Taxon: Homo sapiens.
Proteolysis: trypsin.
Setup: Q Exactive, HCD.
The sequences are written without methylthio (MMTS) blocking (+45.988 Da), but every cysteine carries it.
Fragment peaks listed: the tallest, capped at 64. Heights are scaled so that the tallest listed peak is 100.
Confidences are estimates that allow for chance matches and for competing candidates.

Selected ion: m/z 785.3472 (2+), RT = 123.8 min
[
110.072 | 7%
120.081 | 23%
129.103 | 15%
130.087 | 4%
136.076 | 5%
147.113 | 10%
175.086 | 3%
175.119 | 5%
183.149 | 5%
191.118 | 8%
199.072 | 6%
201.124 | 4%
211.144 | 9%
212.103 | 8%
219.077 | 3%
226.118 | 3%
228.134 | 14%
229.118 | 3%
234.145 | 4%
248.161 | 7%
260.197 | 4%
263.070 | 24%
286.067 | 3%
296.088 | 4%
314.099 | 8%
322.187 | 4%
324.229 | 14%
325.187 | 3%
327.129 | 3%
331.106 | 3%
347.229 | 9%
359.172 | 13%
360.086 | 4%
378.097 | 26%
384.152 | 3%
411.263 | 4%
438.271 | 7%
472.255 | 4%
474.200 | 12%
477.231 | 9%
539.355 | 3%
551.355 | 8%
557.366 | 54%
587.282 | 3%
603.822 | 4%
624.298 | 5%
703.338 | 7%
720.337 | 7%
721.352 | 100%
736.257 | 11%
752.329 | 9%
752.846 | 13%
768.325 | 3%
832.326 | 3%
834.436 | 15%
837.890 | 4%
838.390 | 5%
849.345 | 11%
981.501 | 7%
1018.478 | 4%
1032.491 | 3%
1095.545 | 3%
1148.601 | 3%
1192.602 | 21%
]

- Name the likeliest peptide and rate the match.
  M[+15.9949]DDPNFIPFGGDTK, probability 0.99

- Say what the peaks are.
  120.081 immonium F
129.103 y1-H2O
130.087 y1-NH3
147.113 y1
183.149 internal IP-CO
199.072 b2-CH4SO
211.144 internal IP
212.103 internal PN
248.161 y2
263.070 b2
314.099 b3-CH4SO
327.129 internal DPN
359.172 internal PNF
360.086 b3-H2O
378.097 b3
472.255 internal PNFI
474.200 internal DPNF
477.231 y5
624.298 y6
703.338 y7-H2O
721.352 y7
736.257 b6
832.326 b7-NH3
834.436 y8
849.345 b7
981.501 y9
1095.545 y10
1192.602 y11

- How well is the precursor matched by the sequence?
  Referenced to the computed m/z of 785.3481, the error is -1.2 ppm.

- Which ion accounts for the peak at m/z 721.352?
  m/z 721.352 is y7: the last 7 residues (PFGGDTK), charge 1+.

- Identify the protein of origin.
  Transforming acidic coiled-coil-containing protein 3 (TACC3, Q9Y6A5), residues 410 to 423.

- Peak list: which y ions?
  y1, y2, y5, y6, y7, y8, y9, y10 and y11.